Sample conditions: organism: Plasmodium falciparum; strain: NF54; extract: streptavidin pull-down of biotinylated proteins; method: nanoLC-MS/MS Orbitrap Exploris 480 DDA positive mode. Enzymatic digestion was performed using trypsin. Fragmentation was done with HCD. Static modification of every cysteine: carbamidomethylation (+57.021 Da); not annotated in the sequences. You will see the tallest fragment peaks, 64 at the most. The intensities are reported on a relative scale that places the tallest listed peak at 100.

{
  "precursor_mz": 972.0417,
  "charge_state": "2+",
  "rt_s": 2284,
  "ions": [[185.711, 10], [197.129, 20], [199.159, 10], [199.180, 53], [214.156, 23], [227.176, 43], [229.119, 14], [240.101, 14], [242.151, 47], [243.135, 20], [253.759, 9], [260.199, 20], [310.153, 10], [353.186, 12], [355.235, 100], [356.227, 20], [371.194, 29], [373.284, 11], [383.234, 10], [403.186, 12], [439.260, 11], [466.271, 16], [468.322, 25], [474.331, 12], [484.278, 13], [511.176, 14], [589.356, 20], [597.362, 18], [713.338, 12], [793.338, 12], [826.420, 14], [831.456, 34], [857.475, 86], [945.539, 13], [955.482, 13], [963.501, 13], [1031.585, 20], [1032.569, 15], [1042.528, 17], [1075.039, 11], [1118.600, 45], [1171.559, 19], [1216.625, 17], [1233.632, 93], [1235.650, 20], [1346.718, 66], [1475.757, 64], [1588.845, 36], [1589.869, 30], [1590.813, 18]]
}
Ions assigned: y2 +LK = 260.199; y3 +I = 373.284; y4 +T = 474.331; y5 +D = 589.356; y7 +NQ = 831.456; y9 +SI = 1031.585; y10 +S = 1118.600; y11 +D = 1233.632; y12 +I = 1346.718; y13 +E = 1475.757; y14 +L = 1588.845; b2 +LL = 227.176; b3 +Q = 355.235; b4 +L = 468.322; b5 +E = 597.362; y11-NH3 = 1216.625; a2 = 199.180; internal LQ-CO = 214.156; internal ID = 229.119; internal LQ = 242.151; internal LE = 243.135; internal QLE-H2O = 353.186; internal QLE = 371.194; internal IDSS = 403.186; internal LQLE = 484.278
Potential peptides:
  LLQLEIDSSINQDTILK: 0.99
Molecular formula: C85H147N21O30; Calculated monoisotopic mass: 1942.0623 Da; Precursor mass error: +3.4 ppm; Explained intensity: 66%; Bonds covered: 12 of 16; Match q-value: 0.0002; Order taken from the database: S9-I10, N11-Q12, L16-K17